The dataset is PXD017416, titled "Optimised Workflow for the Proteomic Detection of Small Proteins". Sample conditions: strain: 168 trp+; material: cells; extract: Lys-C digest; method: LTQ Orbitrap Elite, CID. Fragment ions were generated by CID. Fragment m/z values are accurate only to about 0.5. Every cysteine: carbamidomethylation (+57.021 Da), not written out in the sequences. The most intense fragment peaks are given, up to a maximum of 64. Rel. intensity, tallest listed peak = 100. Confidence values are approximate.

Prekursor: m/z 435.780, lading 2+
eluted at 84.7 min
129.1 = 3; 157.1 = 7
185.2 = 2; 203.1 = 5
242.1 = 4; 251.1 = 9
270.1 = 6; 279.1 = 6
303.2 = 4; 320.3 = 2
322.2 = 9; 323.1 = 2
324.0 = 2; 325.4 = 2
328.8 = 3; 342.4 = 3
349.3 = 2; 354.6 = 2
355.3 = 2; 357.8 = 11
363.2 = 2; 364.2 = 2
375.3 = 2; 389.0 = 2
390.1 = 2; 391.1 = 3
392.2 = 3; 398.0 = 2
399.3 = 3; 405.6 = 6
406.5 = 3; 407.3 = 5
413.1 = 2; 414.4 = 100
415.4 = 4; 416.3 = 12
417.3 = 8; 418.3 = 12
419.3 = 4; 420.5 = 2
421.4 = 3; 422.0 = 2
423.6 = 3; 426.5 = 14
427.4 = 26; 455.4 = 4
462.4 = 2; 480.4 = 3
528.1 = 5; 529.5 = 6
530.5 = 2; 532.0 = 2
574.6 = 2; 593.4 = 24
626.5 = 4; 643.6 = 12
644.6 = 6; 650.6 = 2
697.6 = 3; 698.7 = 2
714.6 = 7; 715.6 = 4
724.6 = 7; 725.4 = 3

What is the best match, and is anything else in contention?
{"[Carbamyl]-LANLLRK": 0.85}

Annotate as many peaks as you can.
322.2 is y5++, 342.4 is b3, 357.8 is y6++, 399.3 is y3-NH3, 416.3 is y3, 455.4 is b4, 529.5 is y4, 530.5 is y4 iso1, 626.5 is y5-NH3, 643.6 is y5, 644.6 is y5 iso1, 714.6 is y6, 715.6 is y6 iso1, 724.6 is b6, 725.4 is b6 iso1

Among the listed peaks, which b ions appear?
b3, b4 and b6.

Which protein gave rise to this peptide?
Signal recognition particle protein (ffh, P37105), residues 121 to 127.

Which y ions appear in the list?
y3, y4, y5 and y6.